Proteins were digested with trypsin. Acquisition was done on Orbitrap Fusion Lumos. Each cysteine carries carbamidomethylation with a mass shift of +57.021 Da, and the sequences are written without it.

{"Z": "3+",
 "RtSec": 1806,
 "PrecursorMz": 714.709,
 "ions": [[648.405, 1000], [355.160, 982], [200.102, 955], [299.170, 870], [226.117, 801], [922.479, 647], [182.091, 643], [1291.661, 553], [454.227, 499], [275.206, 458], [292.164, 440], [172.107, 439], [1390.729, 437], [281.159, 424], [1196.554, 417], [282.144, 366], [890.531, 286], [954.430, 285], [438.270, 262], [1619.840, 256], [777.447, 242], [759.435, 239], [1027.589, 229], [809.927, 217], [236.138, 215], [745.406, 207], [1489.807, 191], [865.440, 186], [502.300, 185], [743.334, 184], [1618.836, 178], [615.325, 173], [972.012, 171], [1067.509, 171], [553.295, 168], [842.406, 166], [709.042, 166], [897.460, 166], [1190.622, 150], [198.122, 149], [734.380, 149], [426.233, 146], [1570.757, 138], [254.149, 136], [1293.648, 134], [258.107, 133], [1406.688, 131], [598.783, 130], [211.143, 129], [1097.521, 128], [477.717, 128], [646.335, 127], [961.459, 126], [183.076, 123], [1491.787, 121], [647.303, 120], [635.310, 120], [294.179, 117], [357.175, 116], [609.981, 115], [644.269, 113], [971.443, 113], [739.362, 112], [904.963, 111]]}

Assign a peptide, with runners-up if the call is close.
QAVPQEVVTM(diox)HIEPLYKK
Match confidence: probable
Alternative assignments: none close

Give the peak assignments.
275.206 y2 | 438.270 y3 | 648.405 y5 | 777.447 y6 | 890.531 y7 | 1027.589 y8 | 1190.622 y9 | 1291.661 y10 | 646.335 y10++ | 1390.729 y11 | 1489.807 y12 | 745.406 y12++ | 1618.836 y13 | 809.927 y13++ | 922.479 y15++ | 615.325 y15+++ | 972.012 y16++ | 200.102 b2 | 299.170 b3 | 759.435 y6-H2O | 865.440 y14-NH3++ | 182.091 b2-H2O | 183.076 b2-NH3 | 281.159 b3-H2O | 282.144 b3-NH3 | 635.310 b6-H2O | 734.380 b7-H2O | 1097.521 b10-H2O | 172.107 a2 | 709.042 parent-NH3+++ | 198.122 internal-PQ-CO | 211.143 internal-PL | 226.117 internal-PQ | 258.107 internal-QE | 292.164 internal-YK | 355.160 internal-PQE | 357.175 internal-QEV | 454.227 internal-VPQE | 502.300 internal-PLYK | 553.295 internal-PQEVV | 1619.840 y13 iso1